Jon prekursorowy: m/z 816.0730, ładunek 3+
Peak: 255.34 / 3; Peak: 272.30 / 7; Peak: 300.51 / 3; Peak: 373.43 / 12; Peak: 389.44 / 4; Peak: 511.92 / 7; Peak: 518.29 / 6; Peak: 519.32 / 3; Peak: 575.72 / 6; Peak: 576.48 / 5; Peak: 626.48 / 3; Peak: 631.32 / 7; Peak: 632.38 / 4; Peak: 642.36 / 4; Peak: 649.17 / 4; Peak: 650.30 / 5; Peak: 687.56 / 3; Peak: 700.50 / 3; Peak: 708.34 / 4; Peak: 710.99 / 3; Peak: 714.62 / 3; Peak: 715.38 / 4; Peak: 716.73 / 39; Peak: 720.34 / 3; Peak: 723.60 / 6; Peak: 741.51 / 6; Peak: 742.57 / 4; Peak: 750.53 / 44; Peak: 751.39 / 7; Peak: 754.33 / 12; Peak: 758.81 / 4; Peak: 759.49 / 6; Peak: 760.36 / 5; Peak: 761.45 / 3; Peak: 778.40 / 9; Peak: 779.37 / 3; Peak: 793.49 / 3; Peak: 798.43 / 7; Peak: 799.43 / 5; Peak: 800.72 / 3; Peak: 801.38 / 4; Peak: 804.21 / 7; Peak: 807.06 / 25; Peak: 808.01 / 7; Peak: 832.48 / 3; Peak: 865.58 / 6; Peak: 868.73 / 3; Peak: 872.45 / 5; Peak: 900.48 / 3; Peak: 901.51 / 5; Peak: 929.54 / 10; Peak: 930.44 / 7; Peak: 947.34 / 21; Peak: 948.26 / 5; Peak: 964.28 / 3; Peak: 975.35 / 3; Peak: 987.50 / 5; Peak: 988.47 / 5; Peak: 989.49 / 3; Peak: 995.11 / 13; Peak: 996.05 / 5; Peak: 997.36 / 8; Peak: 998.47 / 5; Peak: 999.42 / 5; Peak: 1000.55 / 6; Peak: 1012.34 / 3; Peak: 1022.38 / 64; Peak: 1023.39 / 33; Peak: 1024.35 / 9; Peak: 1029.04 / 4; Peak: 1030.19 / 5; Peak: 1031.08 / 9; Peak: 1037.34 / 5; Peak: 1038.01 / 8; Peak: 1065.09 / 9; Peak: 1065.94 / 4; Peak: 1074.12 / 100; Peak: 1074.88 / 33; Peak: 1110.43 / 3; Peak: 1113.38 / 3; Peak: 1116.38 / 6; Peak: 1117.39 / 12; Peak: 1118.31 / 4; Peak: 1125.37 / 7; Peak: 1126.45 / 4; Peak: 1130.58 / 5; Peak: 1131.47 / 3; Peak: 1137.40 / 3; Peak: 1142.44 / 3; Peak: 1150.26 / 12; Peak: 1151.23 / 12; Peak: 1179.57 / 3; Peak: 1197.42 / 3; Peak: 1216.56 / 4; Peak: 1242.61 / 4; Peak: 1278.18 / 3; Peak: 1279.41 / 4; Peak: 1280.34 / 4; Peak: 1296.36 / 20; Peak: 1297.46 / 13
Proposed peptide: WISAMKDDYSVKPFYLEPEK (confident)
Mods: none | Elemental formula: C115H168N24O33S | Monoisotopic mass: 2445.1926 Da | Error: +1.9 ppm | Residues the ladder does not order: S3-A4, K6-D8, P13-F14, Y15-K20
Ions assigned:
ion	m/z
y18+++	716.73
y12++	750.53
y19+++	754.33
y6+	778.40
y6+ isotope	779.37
y15++	929.54
b8+	947.34
b8+ isotope	948.26
y16++	995.11
y8+	1022.38
y8+ isotope	1023.39
y18-H2O++	1065.09
y18++	1074.12
b9+	1110.43
b19++ or y9+	1150.26
b10+	1197.42
b11+	1296.36
b11+ isotope	1297.46

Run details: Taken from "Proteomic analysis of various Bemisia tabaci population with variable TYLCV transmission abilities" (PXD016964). The sample was sourced from Bemisia tabaci. Whole-body proteomes of nine laboratory-reared whitefly populations from two cryptic species (MEAM1 and MED) differing in their ability to transmit Tomato yellow leaf curl virus were compared. The aim was to find insect and bacterial symbiont proteins associated with efficient virus transmission, with three biological and three technical replicates per population. Experimental condition: material: whole adult insects; medium: cotton seedlings. The digestion used trypsin. Note that the instrument was LTQ Orbitrap Velos. Fragment masses are of low resolution, good to about 0.5 m/z.